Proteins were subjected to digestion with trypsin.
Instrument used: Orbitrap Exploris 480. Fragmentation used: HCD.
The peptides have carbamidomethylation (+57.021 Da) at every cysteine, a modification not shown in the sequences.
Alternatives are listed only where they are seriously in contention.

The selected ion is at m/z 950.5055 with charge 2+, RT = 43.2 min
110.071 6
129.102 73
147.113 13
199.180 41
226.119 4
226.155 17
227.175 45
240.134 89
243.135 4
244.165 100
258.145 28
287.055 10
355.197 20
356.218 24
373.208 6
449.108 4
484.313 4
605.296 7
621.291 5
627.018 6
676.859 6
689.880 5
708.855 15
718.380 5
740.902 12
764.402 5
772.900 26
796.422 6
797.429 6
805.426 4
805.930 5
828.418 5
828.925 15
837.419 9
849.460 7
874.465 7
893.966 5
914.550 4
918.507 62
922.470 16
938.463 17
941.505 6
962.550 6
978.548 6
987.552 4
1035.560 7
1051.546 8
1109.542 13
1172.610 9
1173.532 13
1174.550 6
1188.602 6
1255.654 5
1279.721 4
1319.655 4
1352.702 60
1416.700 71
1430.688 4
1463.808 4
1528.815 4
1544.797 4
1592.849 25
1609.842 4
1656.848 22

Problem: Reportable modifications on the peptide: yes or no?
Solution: Reportable modification: yes; oxidation on M13.

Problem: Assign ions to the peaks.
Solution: {"y(1) +K": 147.113, "y(2) +P": 244.165, "y(3) +E": 373.208, "y(5) +TM[Oxidation]": 621.291, "y(8) +GFL": 938.463, "y(9) +I": 1051.546, "y(10) +H": 1188.602, "y(11) +M": 1319.655, "y(12) +P": 1416.700, "y(12)^2+": 708.855, "y(13) +K": 1544.797, "y(13)^2+": 772.900, "y(14)^2+ +E": 837.419, "y(15)^2+ +I": 893.966, "b(2) +II": 227.175, "b(3) +E": 356.218, "b(4) +K": 484.313, "b(7) +PMH": 849.460, "b(8) +I": 962.550, "b(11) +GFL": 1279.721, "b(13)^2+ +TM[Oxidation]": 764.402, "b(14) +E": 1656.848, "b(14)^2+": 828.925, "y(1)-H2O": 129.102, "y(2)-H2O": 226.155, "y(3)-H2O": 355.197, "y(8)-CH4SO": 874.465, "y(9)-CH4SO": 987.552, "y(11)-CH4SO": 1255.654, "y(12)-CH4SO": 1352.702, "y(12)-CH4SO^2+": 676.859, "y(13)-CH4SO^2+": 740.902, "y(14)-CH4SO": 1609.842, "y(14)-CH4SO^2+": 805.426, "y(14)-H2O^2+": 828.418, "b(13)-CH4SO": 1463.808, "b(14)-CH4SO": 1592.849, "a(2)": 199.180, "prec-CH4SO^2+": 918.507, "prec-H2O^2+": 941.505, "internal-EK-H2O": 240.134, "internal-IE": 243.135, "internal-EK": 258.145, "H immonium": 110.071, "y(14)-CH4SO^2+ isotope": 805.930}

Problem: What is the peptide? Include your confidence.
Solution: IIEKPMHIGFLTM[Oxidation]EPK 90% or IIEKPM[Oxidation]HIGFLTMEPK 5%

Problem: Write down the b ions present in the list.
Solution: b2, b3, b4, b7, b8, b11, b13 and b14.

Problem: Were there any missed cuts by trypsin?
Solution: None present.

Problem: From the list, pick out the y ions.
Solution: y1, y2, y3, y5, y8, y9, y10, y11, y12, y13, y14 and y15.

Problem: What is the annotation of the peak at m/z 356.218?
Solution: The ion at m/z 356.218 is b(3), corresponding to the first 3 residues (IIE), charge 1+.